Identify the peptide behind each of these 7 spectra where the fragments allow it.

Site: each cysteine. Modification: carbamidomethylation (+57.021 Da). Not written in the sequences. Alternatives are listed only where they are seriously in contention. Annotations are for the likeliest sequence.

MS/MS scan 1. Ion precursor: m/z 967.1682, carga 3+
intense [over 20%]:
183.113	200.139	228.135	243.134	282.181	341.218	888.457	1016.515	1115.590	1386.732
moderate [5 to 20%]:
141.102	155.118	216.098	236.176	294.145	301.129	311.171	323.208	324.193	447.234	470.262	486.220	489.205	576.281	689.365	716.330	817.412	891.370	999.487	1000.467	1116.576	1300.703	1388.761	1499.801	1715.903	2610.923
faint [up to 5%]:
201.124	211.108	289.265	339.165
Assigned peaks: 447.234 y3 +YHK; 576.281 y4 +E; 689.365 y5 +L; 817.412 y6 +Q; 888.457 y7 +A; 1016.515 y8 +Q; 1115.590 y9 +V; 1386.732 y12 +SAL; 1499.801 y13 +L; 228.135 b2 +NL; 341.218 b3 +L; 470.262 b4 +E; 716.330 b6 +MD; 999.487 y8-NH3; 211.108 b2-NH3; 323.208 b3-H2O; 324.193 b3-NH3; 200.139 a2; 183.113 int LS-H2O; 201.124 int LS; 216.098 int SQ; 243.134 int LE; 301.129 int YH; 486.220 int DIEQ; 489.205 int LEMD
Possible sequences: {"NLLEMDIEQVSQLSALVQAQLEYHK": "99%"}
Error: +1.1 ppm
Protein match: Endophilin-A1 (SH3GL2, Q99962)
Protein positions: 203-227
Residues whose order the peaks leave open: N1-L2, M5-D6, I7-Q12, S14-L16, Y23-K25

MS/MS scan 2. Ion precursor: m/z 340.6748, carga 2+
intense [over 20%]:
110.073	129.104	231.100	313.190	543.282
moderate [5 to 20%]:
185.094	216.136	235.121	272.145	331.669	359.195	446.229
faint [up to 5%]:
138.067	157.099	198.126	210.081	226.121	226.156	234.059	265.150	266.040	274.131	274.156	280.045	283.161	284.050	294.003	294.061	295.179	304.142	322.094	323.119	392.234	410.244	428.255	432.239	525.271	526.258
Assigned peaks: 231.100 y2 +PD; 359.195 y3 +K; 446.229 y4 +S; 543.282 y5 +P; 272.145 y5^2+; 235.121 b2 +HP; 274.156 b5^2+ +SKP; 525.271 y5-H2O; 526.258 y5-NH3; 304.142 b3-H2O; 432.239 b4-H2O; 265.150 b5-H2O^2+; 331.669 precursor-H2O^2+; 157.099 int PS-CO; 185.094 int PS; 198.126 int SK-H2O; 216.136 int SK; 226.156 int KP; 295.179 int PSK-H2O; 313.190 int PSK; 410.244 int PSKP; 110.073 imm H
Possible sequences: {"HPSKPD": "99%"}
Error: +9.0 ppm
Protein match: Histone-binding protein RBBP4 (RBBP4, Q09028)
Protein positions: 157-162
Residues whose order the peaks leave open: none

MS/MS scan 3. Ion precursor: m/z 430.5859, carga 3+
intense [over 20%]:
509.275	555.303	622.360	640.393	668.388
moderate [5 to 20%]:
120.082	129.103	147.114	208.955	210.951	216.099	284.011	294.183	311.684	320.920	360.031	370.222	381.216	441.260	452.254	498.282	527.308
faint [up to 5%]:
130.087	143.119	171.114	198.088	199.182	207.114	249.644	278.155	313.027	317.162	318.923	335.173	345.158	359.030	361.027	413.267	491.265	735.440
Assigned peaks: 147.114 y1 +K; 294.183 y2 +F; 381.216 y3 +S; 452.254 y4 +A; 509.275 y5 +G; 622.360 y6 +L; 311.684 y6^2+; 735.440 y7 +L; 370.222 b4; 441.260 b5 +A; 498.282 b6 +G; 249.644 b6^2+; 555.303 b7 +G; 278.155 b7^2+; 668.388 b8 +L; 129.103 y1-H2O; 130.087 y1-NH3; 491.265 y5-H2O; 413.267 a5; 527.308 a7; 640.393 a8; 143.119 int GL-CO; 171.114 int GL; 198.088 int GAS-H2O; 216.099 int GAS; 120.082 imm F
Possible sequences: {"RGVGAGGLLGASFK": "99%"}
Error: +8.3 ppm
Protein match: Nephrocystin-3 (NPHP3, Q7Z494)
Protein positions: 62-75
Residues whose order the peaks leave open: R1-G4

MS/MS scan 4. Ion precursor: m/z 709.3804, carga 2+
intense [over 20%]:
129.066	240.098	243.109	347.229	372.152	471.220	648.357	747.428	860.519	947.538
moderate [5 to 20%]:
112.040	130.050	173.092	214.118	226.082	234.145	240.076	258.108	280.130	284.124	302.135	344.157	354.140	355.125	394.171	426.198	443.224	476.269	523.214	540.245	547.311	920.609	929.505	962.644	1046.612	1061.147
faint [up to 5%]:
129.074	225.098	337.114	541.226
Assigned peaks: 234.145 y2 +SK; 347.229 y3 +L; 476.269 y4 +E; 547.311 y5 +A; 648.357 y6 +T; 747.428 y7 +V; 860.519 y8 +L; 947.538 y9 +S; 1046.612 y10 +V; 130.050 b1 +[Acetyl]-S; 258.108 b2 +Q; 372.152 b3 +N; 471.220 b4 +V; 240.098 b2-H2O; 354.140 b3-H2O; 355.125 b3-NH3; 540.245 b5-H2O; 541.226 b5-NH3; 344.157 a3; 443.224 a4; 173.092 int TA; 214.118 int NV; 243.109 int QN; 284.124 int TAE-H2O; 302.135 int TAE
Possible sequences: {"[Acetyl]-SQNVSLVTAELSK": "99%"}
Error: +0.2 ppm
Protein match: Equilibrative nucleoside transporter 1 (SLC29A1, Q99808)
Protein positions: 46-58
Residues whose order the peaks leave open: S12-K13

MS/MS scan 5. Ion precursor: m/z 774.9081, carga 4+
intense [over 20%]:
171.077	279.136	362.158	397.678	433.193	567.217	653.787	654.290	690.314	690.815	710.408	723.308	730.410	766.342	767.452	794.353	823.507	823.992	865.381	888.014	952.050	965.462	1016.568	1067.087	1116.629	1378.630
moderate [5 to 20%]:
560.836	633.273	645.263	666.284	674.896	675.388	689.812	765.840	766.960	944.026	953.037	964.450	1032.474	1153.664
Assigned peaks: 560.836 y9^2+; 674.896 y11^2+ +LD; 710.408 y12^2+ +A; 766.960 y13^2+ +L; 823.507 y14^2+ +L; 888.014 y15^2+ +E; 952.050 y16^2+ +Q; 1016.568 y17^2+ +E; 1067.087 y18^2+ +T; 1116.629 y19^2+ +V; 567.217 b6; 666.284 b7 +V; 723.308 b8 +G; 362.158 b8^2+; 794.353 b9 +A; 397.678 b9^2+; 865.381 b10 +A; 433.193 b10^2+; 964.450 b11 +V
Possible sequences: {"HAADDGVGAAVTEQELLALDTIRPEHVLR": "99%"}
Error: +1.1 ppm
Protein match: Protein unc-119 homolog B (UNC119B, A6NIH7)
Protein positions: 47-75
Residues whose order the peaks leave open: H1-G6, L19-D20, T21-R29

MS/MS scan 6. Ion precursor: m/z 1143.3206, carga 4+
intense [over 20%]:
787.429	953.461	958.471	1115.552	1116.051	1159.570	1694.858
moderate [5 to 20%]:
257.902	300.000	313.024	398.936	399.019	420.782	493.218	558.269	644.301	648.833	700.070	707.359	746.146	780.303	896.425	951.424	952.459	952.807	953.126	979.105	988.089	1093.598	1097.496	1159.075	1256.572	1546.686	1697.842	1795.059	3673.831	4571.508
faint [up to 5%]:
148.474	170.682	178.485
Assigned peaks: 1116.051 y17^2+; 1159.570 y18^2+ +S; 958.471 y22^3+; 558.269 b4; 707.359 y11-H2O^2+
Possible sequences: {"[Carbamyl]-SRDRDRRRDRERERNRSRERSRDWEKGRDAERER": "60%"}

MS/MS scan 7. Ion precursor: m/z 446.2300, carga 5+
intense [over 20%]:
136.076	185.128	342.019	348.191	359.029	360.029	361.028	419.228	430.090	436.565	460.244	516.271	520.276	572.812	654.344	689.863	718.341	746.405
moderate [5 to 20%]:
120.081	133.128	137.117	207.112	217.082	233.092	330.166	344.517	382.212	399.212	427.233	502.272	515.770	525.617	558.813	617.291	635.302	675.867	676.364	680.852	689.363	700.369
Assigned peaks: 700.369 y5; 399.212 y6^2+ +P; 516.271 y8^2+ +HP; 344.517 y8^3+; 572.812 y9^2+ +I; 382.212 y9^3+; 654.344 y10^2+ +Y; 436.565 y10^3+; 689.863 y11^2+ +A; 460.244 y11^3+; 746.405 y12^2+ +I; 680.852 y11-H2O^2+; 217.082 int SE; 136.076 imm Y
Possible sequences: {"[Acetyl]-RYASESIAYIHPPMEHRK": "90%"}
Error: +5.9 ppm
Residues whose order the peaks leave open: R1-S6, H11-P12, M14-K18

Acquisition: The sample is from Homo sapiens. Fragmentation method: HCD.